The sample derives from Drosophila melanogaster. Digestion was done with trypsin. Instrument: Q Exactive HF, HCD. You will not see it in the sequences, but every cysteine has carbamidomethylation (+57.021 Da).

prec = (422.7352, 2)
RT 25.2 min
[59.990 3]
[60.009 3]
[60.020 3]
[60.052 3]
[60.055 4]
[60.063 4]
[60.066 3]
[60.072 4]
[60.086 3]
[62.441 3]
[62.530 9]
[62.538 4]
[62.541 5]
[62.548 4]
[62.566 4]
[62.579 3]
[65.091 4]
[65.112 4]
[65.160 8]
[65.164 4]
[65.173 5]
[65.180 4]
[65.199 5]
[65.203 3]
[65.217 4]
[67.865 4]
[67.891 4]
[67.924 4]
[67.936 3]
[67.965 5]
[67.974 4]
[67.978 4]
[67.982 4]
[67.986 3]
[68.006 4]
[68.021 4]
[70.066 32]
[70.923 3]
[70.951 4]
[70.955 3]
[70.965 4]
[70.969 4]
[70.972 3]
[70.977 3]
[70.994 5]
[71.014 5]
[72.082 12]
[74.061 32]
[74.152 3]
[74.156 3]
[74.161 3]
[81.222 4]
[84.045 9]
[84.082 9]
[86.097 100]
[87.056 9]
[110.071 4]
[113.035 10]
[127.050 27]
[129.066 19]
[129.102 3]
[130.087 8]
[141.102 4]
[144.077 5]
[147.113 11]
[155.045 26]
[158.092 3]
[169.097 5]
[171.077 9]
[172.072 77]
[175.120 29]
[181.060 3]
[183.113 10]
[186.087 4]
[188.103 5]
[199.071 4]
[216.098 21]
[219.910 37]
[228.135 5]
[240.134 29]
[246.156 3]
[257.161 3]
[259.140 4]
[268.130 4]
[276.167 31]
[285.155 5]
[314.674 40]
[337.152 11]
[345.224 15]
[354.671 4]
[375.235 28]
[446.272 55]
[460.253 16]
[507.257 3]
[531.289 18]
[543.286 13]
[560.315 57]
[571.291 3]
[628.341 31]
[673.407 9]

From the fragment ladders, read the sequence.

The precursor's neutral mass is 843.456 Da, given m/z 422.7352 and charge 2+.

y ions read from the C-terminal end; the starting point is water plus a proton (19.018):
y1 175.120: +156.102 = R
y2 276.167: +101.047 = T
y3 375.235: +99.068 = V
y4 446.272: +71.037 = A
y5 560.315: +114.043 = N
From: last y ion; to: whole peptide (MH+); difference: 284.15 = possibly Q + R (order not shown)

Starting from a proton (1.007), the b series reads from the N-terminus:
b2 172.072: +171.065 = possibly G + N (order not shown)
b3 285.155: +113.083 = L/I

Combined: [gap 171.065]LNAVTR. These steps give only the mass of each gap. Leu and Ile weigh the same, so both are written L.

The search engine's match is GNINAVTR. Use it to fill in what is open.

171.065 = GN (calculated 171.064)
Peptide mass: 843.456 Da (calculated).

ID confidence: 0.99
Annotated peaks: y(1) 175.120, y(2) 276.167, y(3) 375.235, y(4) 446.272, y(5) 560.315, b(2) 172.072, b(3) 285.155, y(1)-17 158.092, y(2)-17 259.140, y(5)-17 543.286, b(2)-17 155.045, b(3)-17 268.130, a(2) 144.077, a(3) 257.161, internal NA 186.087, internal NI 228.135, imm. V 72.082, imm. T 74.061, imm. L/I 86.097, imm. N 87.056